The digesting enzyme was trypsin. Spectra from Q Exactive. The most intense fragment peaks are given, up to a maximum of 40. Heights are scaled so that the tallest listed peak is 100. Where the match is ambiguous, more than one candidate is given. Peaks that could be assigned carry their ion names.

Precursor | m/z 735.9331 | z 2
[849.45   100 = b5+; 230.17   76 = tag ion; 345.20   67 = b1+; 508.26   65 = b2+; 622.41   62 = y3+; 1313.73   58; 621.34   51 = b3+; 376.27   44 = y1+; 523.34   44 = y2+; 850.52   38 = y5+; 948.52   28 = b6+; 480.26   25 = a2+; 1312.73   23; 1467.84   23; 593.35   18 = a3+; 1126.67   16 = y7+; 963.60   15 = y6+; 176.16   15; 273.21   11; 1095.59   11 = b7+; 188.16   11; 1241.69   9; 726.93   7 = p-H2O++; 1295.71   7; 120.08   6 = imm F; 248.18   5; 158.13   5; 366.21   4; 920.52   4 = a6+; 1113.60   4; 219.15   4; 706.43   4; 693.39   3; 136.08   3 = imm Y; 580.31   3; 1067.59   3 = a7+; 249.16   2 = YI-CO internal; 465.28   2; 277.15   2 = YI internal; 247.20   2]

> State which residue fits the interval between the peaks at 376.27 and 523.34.
Delta = 147.07; match: phenylalanine (F) (residue mass 147.07).

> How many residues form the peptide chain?
Its length is 8 residues.

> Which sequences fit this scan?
{"[+229.1629]-DYILDVFK[+229.1629]": "firm"}